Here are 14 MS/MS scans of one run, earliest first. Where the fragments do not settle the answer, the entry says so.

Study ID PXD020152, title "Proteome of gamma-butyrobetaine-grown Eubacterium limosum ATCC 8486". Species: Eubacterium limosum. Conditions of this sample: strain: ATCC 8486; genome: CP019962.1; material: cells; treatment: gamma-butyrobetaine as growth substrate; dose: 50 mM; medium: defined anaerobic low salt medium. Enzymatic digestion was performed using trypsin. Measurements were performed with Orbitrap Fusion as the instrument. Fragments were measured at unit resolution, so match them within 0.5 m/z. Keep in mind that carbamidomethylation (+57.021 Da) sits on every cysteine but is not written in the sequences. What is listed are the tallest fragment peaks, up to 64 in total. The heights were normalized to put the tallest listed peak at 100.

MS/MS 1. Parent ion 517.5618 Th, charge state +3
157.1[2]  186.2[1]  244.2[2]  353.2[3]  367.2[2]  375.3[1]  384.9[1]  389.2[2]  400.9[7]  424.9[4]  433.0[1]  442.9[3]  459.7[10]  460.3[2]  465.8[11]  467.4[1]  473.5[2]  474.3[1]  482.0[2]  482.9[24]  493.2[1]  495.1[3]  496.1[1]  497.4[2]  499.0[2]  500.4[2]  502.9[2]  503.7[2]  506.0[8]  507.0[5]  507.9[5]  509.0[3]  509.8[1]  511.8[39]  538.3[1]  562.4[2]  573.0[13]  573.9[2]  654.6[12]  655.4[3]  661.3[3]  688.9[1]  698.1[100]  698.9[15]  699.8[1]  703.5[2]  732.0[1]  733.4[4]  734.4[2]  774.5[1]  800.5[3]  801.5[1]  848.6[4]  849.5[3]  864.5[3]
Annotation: 442.9 [y8^2], 573.0 [y10^2], 654.6 [y11^2], 698.1 [y12^2], 465.8 [y12^3], 157.1 [b2], 459.7 [y12-18^3], 389.2 [b4-18], 503.7 [b10-18^2], 511.8 [prec-18^3]
ID: GVSYMEN[+0.9840]NAGWHGK
Confidence: moderate
Other candidates: GVSYMENN[+0.9840]AGWHGK (very low)
Neutral mass: 1549.664 Da

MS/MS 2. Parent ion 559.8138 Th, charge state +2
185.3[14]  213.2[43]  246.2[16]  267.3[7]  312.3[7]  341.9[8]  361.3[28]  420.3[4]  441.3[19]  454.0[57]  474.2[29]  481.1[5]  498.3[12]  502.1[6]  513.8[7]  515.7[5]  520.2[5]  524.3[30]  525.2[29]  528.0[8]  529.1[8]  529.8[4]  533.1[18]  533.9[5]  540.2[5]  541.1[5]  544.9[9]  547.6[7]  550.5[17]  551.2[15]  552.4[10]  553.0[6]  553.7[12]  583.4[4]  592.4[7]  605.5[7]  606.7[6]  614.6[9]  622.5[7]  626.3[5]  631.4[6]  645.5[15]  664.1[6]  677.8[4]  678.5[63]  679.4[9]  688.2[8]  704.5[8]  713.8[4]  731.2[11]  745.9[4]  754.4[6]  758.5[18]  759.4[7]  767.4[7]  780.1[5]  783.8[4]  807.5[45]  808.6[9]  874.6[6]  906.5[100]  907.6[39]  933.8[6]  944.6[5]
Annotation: 246.2 [y2], 361.3 [y3], 474.2 [y4], 678.5 [y6], 807.5 [y7], 906.5 [y8], 454.0 [y8^2], 213.2 [b2], 312.3 [b3], 441.3 [b4], 498.3 [b5], 645.5 [b6], 758.5 [b7], 944.6 [b9], 185.3 [a2], 679.4 [y6 M+1], 759.4 [b7 M+1], 808.6 [y7 M+1], 907.6 [y8 M+1]
ID: IVVEGFLN[+0.9840]AR
Confidence: very high
Monoisotopic mass: 1117.6132 Da
Intensity explained: 60%
Neutral mass: 1117.613 Da
Order not fixed by the main ion series: I1-V2

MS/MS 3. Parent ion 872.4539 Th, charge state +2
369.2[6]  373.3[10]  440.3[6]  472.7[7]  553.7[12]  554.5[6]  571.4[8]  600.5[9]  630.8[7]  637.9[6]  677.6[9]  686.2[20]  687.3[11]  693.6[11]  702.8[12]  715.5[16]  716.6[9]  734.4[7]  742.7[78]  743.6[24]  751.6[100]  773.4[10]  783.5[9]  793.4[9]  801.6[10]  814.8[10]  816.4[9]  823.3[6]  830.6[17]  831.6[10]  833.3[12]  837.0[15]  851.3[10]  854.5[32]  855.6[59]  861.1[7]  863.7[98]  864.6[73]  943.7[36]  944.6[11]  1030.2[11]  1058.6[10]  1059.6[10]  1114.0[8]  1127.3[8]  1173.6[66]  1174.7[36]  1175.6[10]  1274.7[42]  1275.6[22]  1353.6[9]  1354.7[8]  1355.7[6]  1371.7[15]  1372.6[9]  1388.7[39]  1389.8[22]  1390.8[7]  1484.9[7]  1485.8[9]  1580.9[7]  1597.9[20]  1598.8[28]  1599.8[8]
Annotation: 373.3 [y3], 600.5 [y5], 715.5 [y6], 830.6 [y7], 943.7 [y8], 472.7 [y8^2], 1058.6 [y9], 1173.6 [y10], 1274.7 [y11], 637.9 [y11^2], 1388.7 [y12], 751.6 [y13^2], 571.4 [b5], 801.6 [b7], 1597.9 [b14], 783.5 [b7-18], 1353.6 [b12-18], 1580.9 [b14-17], 773.4 [a7], 1371.7 [b12 or y12-17], 863.7 [prec-18^2], 716.6 [y6 M+1], 831.6 [y7 M+1], 944.6 [y8 M+1], 1174.7 [y10 M+1], 1275.6 [y11 M+1], 1354.7 [b12-18 M+1], 1389.8 [y12 M+1]
ID: IEINTN[+0.9840]DLDDQVLIK
Confidence: very high
Monoisotopic mass: 1742.8938 Da
Intensity explained: 54%
Neutral mass: 1742.893 Da
Order not fixed by the main ion series: I1-E2, Q11-V12

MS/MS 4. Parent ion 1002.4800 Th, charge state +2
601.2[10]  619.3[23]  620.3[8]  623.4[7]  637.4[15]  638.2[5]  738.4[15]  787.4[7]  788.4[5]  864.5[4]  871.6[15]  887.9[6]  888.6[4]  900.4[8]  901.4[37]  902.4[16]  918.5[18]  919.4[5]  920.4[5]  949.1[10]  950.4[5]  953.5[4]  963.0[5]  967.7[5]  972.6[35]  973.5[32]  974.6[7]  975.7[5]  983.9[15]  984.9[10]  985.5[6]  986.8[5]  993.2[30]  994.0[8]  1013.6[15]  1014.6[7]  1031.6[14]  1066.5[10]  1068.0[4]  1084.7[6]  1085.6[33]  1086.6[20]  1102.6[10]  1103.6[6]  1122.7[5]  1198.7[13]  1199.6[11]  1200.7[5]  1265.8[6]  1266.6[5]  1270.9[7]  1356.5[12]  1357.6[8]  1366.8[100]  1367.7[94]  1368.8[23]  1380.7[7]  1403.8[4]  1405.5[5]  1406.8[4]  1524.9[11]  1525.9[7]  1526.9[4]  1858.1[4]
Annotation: 623.4 [y5], 738.4 [y6], 901.4 [y7], 972.6 [y8], 1085.6 [y9], 1198.7 [y10], 1366.8 [y12], 1524.9 [y14], 637.4 [b6], 918.5 [b9], 1031.6 [b10], 1102.6 [b11], 1265.8 [b12], 1380.7 [b13], 619.3 [b6-18], 787.4 [b8-18], 900.4 [b9-18], 1013.6 [b10-18], 1084.7 [b11-18], 993.2 [prec-18^2], 620.3 [b6-18 M+1], 638.2 [b6 M+1], 902.4 [y7 M+1], 919.4 [b9 M+1], 1086.6 [y9 M+1], 1103.6 [b11 M+1], 1199.6 [y10 M+1], 1367.7 [y12 M+1], 1525.9 [y14 M+1]
ID: FDTDGTPALLAYDGQQYK at M+1
Confidence: high
Monoisotopic mass: 2001.9320 Da
Intensity explained: 68%
Neutral mass: 2002.945 Da (M+1 peak)
Order not fixed by the main ion series: F1-D4, G5-T6, P7-A8, G14-K18

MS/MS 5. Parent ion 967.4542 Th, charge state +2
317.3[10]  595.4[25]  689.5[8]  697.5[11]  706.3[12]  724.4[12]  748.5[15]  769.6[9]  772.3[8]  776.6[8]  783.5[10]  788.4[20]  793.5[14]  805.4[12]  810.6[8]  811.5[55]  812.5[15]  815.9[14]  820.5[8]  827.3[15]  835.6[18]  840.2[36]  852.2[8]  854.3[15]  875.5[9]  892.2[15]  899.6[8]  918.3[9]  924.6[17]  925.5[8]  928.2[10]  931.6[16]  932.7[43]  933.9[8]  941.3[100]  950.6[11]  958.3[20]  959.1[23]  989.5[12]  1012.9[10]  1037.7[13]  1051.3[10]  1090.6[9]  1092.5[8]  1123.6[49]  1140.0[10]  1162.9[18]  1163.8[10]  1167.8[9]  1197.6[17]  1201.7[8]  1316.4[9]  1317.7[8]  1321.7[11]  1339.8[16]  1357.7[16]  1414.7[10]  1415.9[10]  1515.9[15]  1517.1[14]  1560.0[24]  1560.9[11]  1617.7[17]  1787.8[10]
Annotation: 317.3 [y3], 595.4 [y5], 724.4 [y6], 811.5 [y7], 924.6 [y8], 1037.7 [y9], 1197.6 [y10], 1357.7 [y11], 1414.7 [y12], 1515.9 [y13], 840.2 [y14^2], 1123.6 [b10], 1339.8 [b12], 1617.7 [b14], 1787.8 [b16], 793.5 [y7-18], 1321.7 [b12-18], 812.5 [y7 M+1], 925.5 [y8 M+1], 1415.9 [y12 M+1]
ID: AAIYTGCCLLSEN[+0.9840]YGIK
Confidence: high
Monoisotopic mass: 1932.8961 Da
Intensity explained: 37%
Neutral mass: 1932.894 Da
Order not fixed by the main ion series: A1-I3, N13-Y14, G15-I16

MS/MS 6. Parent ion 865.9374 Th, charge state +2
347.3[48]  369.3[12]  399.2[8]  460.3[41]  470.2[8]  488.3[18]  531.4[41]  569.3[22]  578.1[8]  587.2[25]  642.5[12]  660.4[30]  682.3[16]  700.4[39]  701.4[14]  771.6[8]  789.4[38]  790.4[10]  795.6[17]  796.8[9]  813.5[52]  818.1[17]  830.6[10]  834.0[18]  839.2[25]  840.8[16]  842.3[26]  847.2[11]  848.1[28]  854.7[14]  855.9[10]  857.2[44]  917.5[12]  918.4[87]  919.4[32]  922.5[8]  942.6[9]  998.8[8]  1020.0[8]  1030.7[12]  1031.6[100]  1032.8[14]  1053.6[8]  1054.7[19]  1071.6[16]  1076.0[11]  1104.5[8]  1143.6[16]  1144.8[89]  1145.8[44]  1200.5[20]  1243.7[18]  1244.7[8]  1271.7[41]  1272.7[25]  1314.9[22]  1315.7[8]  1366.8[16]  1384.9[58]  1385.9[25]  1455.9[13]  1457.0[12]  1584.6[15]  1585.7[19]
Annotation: 347.3 [y3], 460.3 [y4], 531.4 [y5], 660.4 [y6], 789.4 [y7], 918.4 [y8], 1031.6 [y9], 1144.8 [y10], 1243.7 [y11], 1314.9 [y12], 488.3 [b5], 587.2 [b6], 700.4 [b7], 813.5 [b8], 942.6 [b9], 1071.6 [b10], 1200.5 [b11], 1271.7 [b12], 1384.9 [b13], 1455.9 [b14], 642.5 [y6-18], 771.6 [y7-18], 399.2 [b4-18], 470.2 [b5-18], 569.3 [b6-18], 682.3 [b7-18], 795.6 [b8-18], 1053.6 [b10-18], 1054.7 [b10-17], 1366.8 [b13-18], 857.2 [prec-18^2], 701.4 [b7 M+1], 790.4 [y7 M+1], 919.4 [y8 M+1], 1032.8 [y9 M+1], 1145.8 [y10 M+1], 1244.7 [y11 M+1], 1272.7 [b12 M+1], 1385.9 [b13 M+1], 1457.0 [b14 M+1]
ID: EASEAVLLQ[+0.9840]EEALAEK
Confidence: very high
Monoisotopic mass: 1729.8622 Da
Intensity explained: 78%
Neutral mass: 1729.860 Da
Order not fixed by the main ion series: E1-E4, E15-K16

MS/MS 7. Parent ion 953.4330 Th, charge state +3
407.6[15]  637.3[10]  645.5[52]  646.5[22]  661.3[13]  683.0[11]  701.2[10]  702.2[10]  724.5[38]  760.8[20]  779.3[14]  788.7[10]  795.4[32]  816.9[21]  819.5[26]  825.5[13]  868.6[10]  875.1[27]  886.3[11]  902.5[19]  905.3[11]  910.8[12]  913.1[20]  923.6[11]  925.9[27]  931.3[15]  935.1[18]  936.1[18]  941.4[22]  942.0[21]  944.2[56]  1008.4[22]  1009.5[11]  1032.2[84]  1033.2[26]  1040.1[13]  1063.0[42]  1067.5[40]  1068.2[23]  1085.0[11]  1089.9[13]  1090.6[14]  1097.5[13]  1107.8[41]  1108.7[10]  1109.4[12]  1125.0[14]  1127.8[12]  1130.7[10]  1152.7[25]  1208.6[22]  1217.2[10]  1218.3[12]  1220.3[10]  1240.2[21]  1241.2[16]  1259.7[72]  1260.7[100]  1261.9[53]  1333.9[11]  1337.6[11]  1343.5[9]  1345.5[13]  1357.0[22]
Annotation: 637.3 [y5], 724.5 [y6], 795.4 [y7], 1008.4 [y9], 1107.8 [y10], 760.8 [y14^2], 825.5 [y15^2], 875.1 [y16^2], 910.8 [y17^2], 1040.1 [y19^2], 1240.2 [y23^2], 779.3 [b7], 1109.4 [b10], 1208.6 [b11], 1337.6 [b12], 819.5 [b15^2], 925.9 [b17^2], 1032.2 [b19^2], 1067.5 [b20^2], 1090.6 [y10-17], 1009.5 [y9 M+1], 1108.7 [y10 M+1]
ID: NTYLDN[+0.9840]GCVAVEGNEIVNVASTEEMK at M+1
Confidence: moderate
Other candidates: N[+0.9840]TYLDNGCVAVEGNEIVNVASTEEMK at M+1 (very low)
Neutral mass: 2857.277 Da (M+1 peak)

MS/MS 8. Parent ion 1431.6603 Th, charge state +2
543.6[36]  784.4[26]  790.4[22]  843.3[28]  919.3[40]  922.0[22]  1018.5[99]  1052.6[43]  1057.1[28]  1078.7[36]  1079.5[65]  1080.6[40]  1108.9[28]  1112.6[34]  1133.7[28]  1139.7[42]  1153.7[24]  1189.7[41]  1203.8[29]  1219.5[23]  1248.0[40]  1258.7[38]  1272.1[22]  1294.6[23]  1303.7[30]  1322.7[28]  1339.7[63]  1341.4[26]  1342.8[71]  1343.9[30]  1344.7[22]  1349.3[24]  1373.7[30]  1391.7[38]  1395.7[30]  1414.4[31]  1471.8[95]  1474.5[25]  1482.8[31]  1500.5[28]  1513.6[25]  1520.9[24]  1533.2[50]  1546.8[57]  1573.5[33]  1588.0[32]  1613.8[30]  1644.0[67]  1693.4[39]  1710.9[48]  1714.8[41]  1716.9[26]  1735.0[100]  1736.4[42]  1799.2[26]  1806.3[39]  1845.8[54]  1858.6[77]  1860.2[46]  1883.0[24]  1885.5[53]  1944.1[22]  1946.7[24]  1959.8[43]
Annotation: 790.4 [y6], 919.3 [y7], 1018.5 [y8], 1342.8 [y12], 1471.8 [y13], 1644.0 [y15], 1714.8 [y16], 1858.6 [y18], 1959.8 [y19], 1189.7 [y23^2], 1339.7 [y26^2], 1219.5 [b13], 1391.7 [b15], 1520.9 [b16], 1944.1 [b21], 1373.7 [b15-18], 1343.9 [y12 M+1]
ID: LANN[+0.9840]AGVVYTGSAGDEPGAVVEMYDYAK
Confidence: low
Other candidates: LAN[+0.9840]NAGVVYTGSAGDEPGAVVEMYDYAK (low)
Neutral mass: 2861.306 Da

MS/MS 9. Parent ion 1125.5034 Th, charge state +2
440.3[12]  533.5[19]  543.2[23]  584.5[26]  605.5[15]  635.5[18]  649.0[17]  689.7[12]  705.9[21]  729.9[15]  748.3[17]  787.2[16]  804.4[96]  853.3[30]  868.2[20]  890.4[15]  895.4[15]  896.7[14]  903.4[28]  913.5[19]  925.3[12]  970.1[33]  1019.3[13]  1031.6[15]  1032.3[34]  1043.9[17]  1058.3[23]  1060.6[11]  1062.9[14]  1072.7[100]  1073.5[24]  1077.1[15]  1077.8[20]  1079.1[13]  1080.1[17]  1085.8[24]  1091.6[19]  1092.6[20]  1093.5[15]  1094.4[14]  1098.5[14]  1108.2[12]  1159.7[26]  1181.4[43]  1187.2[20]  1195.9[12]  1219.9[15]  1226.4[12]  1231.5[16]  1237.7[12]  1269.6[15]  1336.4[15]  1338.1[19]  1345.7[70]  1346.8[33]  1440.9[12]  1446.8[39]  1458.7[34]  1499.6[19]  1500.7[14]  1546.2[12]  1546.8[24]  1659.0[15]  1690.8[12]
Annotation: 804.4 [y6], 903.4 [y7], 1031.6 [y8], 1159.7 [y9], 1345.7 [y10], 1458.7 [y11], 729.9 [y11^2], 1659.0 [y13], 895.4 [y14^2], 1091.6 [b9], 1446.8 [b12], 1346.8 [y10 M+1]
ID: TEDDMLSIWQQVN[+0.9840]QEQER
Confidence: high
Other candidates: TEDDMLSIWQQVNQEQ[+0.9840]ER (very low); TEDDMLSIWQQVNQ[+0.9840]EQER (very low)
Monoisotopic mass: 2248.9906 Da
Intensity explained: 29%
Neutral mass: 2248.992 Da
Order not fixed by the main ion series: T1-D4, L6-S7, N13-R18

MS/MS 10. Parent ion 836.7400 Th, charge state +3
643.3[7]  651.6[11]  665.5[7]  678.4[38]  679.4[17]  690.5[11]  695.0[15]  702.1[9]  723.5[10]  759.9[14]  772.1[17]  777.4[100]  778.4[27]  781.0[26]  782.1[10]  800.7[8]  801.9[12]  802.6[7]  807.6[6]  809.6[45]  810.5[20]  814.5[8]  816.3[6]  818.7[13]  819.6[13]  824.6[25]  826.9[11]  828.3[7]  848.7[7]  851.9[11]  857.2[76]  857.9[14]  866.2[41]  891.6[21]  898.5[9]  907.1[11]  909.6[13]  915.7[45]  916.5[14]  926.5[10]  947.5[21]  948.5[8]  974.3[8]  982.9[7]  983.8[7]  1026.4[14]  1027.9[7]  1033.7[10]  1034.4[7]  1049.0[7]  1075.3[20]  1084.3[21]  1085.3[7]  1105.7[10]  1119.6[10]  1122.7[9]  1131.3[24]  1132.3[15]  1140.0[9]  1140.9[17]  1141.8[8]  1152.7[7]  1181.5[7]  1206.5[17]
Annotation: 678.4 [y7], 777.4 [y8], 1105.7 [y11], 651.6 [y13^2], 695.0 [y14^2], 723.5 [y15^2], 781.0 [y16^2], 909.6 [y18^2], 1084.3 [y21^2], 1140.9 [y22^2], 690.5 [b6], 947.5 [b8], 1119.6 [b10], 1206.5 [b11], 702.1 [b13^2], 809.6 [b15^2], 866.2 [b16^2], 915.7 [b17^2], 857.2 [b16-18^2], 679.4 [y7 M+1], 778.4 [y8 M+1], 948.5 [b8 M+1]
ID: NIIDSFEQN[+0.9840]GSPVNTIVGCGGVTK at M+1
Confidence: high
Monoisotopic mass: 2506.2010 Da
Intensity explained: 56%
Neutral mass: 2507.198 Da (M+1 peak)
Order not fixed by the main ion series: N1-I2, D4-F6, E7-Q8, P12-V13, N14-T15, G18-K24

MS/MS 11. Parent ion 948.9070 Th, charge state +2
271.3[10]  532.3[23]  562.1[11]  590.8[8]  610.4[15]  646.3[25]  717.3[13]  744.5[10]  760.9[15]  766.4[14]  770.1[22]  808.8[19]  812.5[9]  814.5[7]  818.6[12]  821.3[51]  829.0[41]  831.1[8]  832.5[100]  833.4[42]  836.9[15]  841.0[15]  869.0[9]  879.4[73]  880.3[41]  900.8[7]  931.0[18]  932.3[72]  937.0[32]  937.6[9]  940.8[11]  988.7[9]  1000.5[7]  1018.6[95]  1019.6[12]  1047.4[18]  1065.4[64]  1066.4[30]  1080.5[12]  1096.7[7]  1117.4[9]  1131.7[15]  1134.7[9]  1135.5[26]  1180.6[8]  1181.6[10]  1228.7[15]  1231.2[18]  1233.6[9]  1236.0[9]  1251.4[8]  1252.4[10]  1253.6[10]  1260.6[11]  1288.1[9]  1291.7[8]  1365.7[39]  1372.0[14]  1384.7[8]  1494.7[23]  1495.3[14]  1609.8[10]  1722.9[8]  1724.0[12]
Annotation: 532.3 [y4], 646.3 [y5], 717.3 [y6], 832.5 [y7], 1018.6 [y8], 1131.7 [y9], 1260.6 [y10], 766.4 [b6], 879.4 [b7], 1065.4 [b8], 1180.6 [b9], 1251.4 [b10], 1365.7 [b11], 1494.7 [b12], 1609.8 [b13], 1722.9 [b14], 271.3 [y2-17], 814.5 [y7-18], 1000.5 [y8-18], 1047.4 [b8-18], 1233.6 [b10-18], 833.4 [y7 M+1], 880.3 [b7 M+1], 1019.6 [y8 M+1], 1066.4 [b8 M+1]
ID: DFDMQELWN[+0.9840]ANEDIR
Confidence: very high
Monoisotopic mass: 1895.7996 Da
Intensity explained: 53%
Neutral mass: 1895.799 Da
Order not fixed by the main ion series: D1-Q5

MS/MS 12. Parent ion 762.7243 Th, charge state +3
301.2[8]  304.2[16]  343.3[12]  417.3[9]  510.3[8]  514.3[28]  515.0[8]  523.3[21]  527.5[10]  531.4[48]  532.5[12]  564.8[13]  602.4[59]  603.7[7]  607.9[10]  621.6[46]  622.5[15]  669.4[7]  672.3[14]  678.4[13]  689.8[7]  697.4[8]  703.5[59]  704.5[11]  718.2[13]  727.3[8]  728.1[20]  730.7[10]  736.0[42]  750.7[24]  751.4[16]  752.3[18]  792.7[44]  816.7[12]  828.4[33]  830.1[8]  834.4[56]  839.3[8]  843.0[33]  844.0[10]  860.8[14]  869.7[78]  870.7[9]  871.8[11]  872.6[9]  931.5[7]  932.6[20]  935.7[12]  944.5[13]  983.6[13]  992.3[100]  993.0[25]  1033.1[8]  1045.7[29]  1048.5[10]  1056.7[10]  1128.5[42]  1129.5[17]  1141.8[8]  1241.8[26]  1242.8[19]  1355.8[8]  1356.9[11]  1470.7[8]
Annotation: 304.2 [y2], 417.3 [y3], 531.4 [y4], 602.4 [y5], 703.5 [y6], 816.7 [y7], 931.5 [y8], 1045.7 [y9], 523.3 [y9^2], 672.3 [y12^2], 527.5 [b5], 828.4 [b8], 1128.5 [b11], 564.8 [b11^2], 1241.8 [b12], 621.6 [b12^2], 1355.8 [b13], 678.4 [b13^2], 1470.7 [b14], 736.0 [b14^2], 792.7 [b15^2], 843.0 [b16^2], 935.7 [b18^2], 992.3 [b19^2], 1056.7 [b20^2], 514.3 [y4-17], 510.3 [b5-17], 697.4 [b7-18], 669.4 [b13-18^2], 869.7 [b17-18^2], 532.5 [y4 M+1], 704.5 [y6 M+1], 1129.5 [b11 M+1], 1242.8 [b12 M+1]
ID: IN[+0.9840]GQISTLDGQINDLTANLER
Confidence: high
Monoisotopic mass: 2285.1499 Da
Intensity explained: 69%
Neutral mass: 2285.151 Da
Order not fixed by the main ion series: I1-I5, S6-L8, G10-Q11

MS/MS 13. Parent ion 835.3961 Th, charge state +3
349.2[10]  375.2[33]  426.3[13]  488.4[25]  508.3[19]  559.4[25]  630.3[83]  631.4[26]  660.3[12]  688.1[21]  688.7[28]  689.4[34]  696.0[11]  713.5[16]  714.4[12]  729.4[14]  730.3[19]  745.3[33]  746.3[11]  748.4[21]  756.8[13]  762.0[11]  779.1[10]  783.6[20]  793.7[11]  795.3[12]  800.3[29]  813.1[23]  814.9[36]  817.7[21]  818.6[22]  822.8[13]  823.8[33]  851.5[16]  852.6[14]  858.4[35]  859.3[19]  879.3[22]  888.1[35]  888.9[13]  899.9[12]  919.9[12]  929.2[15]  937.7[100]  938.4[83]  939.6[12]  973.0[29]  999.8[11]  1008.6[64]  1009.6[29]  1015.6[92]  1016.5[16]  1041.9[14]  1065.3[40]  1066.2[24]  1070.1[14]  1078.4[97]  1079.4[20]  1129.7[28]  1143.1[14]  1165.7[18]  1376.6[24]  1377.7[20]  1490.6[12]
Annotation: 375.2 [y3], 488.4 [y4], 559.4 [y5], 851.5 [y7], 426.3 [y7^2], 1165.7 [y10], 713.5 [y12^2], 795.3 [y13^2], 823.8 [y14^2], 888.1 [y15^2], 937.7 [y16^2], 349.2 [b3], 630.3 [b6], 729.4 [b7], 858.4 [b8], 783.6 [b14^2], 973.0 [b17^2], 1008.6 [b18^2], 1065.3 [b19^2], 1129.7 [b20^2], 1078.4 [b10 or y19^2], 631.4 [b6 M+1], 859.3 [b8 M+1]
ID: GYQPAIVEGYMENLSYEAIEAR at M+1
Confidence: moderate
Other candidates: GYQPAIVEGYMEN[+0.9840]LSYEAIEAR (very low)
Neutral mass: 2503.166 Da (M+1 peak)

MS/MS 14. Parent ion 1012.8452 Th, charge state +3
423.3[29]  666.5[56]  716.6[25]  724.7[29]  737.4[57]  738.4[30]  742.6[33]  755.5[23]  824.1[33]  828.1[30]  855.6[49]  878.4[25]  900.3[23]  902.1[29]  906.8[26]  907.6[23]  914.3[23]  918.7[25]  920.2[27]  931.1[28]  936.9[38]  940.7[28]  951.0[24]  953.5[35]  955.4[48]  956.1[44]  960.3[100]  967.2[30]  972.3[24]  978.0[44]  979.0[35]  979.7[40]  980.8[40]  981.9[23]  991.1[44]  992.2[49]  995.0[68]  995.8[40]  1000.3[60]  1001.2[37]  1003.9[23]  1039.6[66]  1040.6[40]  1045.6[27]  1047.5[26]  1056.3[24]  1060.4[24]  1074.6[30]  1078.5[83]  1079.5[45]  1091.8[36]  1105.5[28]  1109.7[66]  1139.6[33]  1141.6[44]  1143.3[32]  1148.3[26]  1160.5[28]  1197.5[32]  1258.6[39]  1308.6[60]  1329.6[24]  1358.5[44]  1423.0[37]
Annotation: 423.3 [y3], 666.5 [y5], 737.4 [y6], 953.5 [y8], 1109.7 [y10], 1056.3 [y20^2], 1091.8 [y21^2], 1148.3 [y22^2], 742.6 [b7], 855.6 [b8], 1039.6 [b10], 1358.5 [b27^2], 920.2 [b18-18^2], 1141.6 [b23-18^2], 1423.0 [b28-18^2], 878.4 [y16^2 or b17^2], 738.4 [y6 M+1], 1040.6 [b10 M+1]
ID: DIAVN[+0.9840]DIIAIGGQEFVVTAVGSEANETFR
Confidence: moderate
Other candidates: DIAVNDIIAIGGQ[+0.9840]EFVVTAVGSEANETFR (very low)
Neutral mass: 3035.514 Da